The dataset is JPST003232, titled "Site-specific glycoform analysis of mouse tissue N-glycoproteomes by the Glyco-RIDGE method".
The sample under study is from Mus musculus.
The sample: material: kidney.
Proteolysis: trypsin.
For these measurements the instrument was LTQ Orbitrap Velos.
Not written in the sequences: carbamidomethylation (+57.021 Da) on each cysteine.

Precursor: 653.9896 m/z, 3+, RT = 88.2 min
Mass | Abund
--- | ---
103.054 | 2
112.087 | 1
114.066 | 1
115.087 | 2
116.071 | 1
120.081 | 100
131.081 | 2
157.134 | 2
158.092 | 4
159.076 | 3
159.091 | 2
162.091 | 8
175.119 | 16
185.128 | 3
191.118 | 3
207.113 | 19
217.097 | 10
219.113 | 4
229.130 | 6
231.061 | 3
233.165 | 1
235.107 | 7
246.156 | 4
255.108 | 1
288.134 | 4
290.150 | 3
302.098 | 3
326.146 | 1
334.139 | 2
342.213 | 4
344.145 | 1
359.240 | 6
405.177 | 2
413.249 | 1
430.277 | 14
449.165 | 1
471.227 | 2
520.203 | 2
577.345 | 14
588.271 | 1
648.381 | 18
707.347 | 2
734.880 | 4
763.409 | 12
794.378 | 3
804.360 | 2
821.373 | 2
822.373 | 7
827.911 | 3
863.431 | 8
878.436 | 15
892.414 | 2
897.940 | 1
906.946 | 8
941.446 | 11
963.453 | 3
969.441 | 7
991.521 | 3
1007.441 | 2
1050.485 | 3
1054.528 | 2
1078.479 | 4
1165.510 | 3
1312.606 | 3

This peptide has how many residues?
Residue count: 18.

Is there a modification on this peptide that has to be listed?
No modification to report.

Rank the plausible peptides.
FSAADRSSFIDDAFALAR
Estimated probability: 0.99

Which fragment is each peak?
120.081 immonium F; 207.113 a2; 648.381 y6; 175.119 y1; 878.436 y8; 577.345 y5; 430.277 y4; 763.409 y7; 941.446 a9; 217.097 b2-H2O; 906.946 y17++; 863.431 y16++; 969.441 b9; 235.107 b2; 822.373 b8; 359.240 y3; 229.130 y2-NH3; 246.156 y2; 219.113 int(AF); 288.134 b3-H2O; 734.880 y13++; 342.213 y3-NH3; 158.092 y1-NH3; 794.378 a8; 991.521 y9; 302.098 int(DDA); 159.076 int(SA); 191.118 int(AF-CO); 290.150 int(AFA); 231.061 int(DD); 827.911 y15++; 185.128 int(AL); 804.360 b8-H2O; 157.134 int(AL-CO); 334.139 int(DAF); 131.081 int(SA-CO); 405.177 int(DAFA); 413.249 y4-NH3; 112.087 immonium R-NH3; 897.940 y17-H2O++; 449.165 int(DDAF); 344.145 int(IDD)

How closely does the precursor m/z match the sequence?
Theoretical m/z 653.9902; mass error -0.9 ppm.

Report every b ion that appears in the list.
b2, b8 and b9.

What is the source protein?
Glutamyl aminopeptidase (Enpep, P16406), residues 641 to 658.